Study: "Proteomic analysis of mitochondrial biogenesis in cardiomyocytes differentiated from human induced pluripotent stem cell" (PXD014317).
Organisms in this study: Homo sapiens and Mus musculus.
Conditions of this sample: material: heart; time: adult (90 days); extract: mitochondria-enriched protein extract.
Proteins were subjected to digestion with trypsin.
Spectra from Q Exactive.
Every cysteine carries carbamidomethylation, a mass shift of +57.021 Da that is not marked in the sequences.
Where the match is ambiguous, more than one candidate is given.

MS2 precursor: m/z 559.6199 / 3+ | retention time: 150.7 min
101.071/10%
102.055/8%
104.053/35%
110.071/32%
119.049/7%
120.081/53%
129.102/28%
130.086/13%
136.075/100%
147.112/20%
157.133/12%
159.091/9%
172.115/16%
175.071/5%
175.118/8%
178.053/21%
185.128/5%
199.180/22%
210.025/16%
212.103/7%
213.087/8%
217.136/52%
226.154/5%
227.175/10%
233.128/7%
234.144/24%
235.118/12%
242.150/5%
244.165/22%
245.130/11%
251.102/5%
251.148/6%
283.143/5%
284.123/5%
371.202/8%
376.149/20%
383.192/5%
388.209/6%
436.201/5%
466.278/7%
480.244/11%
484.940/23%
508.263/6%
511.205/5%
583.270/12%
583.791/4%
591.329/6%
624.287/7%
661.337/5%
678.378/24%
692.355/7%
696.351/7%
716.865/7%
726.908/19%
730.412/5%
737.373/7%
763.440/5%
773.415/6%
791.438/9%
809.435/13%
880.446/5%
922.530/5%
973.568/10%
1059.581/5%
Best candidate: MLMNQHILIFSDSK
Posterior probability: 99%
Other candidates: none found
Mods: none | Molecular formula: C74H121N19O21S2 | Mass error: -2.8 ppm | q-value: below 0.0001 | Protein's organism: Mus musculus | Order not shown by the fragments: M3-Q5, S11-D12
Fragment annotation:
y1: 147.112
y2: 234.144
y4: 436.201
y5: 583.270
y6: 696.351
y7: 809.435
y8: 922.530
y9: 1059.581
y12++: 716.865
y13++: 773.415
b2: 245.130
y1-H2O: 129.102
y1-NH3: 130.086
y7-H2O: 791.438
a2: 217.136
internal-MNQH: 511.205
imm(Q): 101.071
imm(M): 104.053
imm(H): 110.071
imm(F): 120.081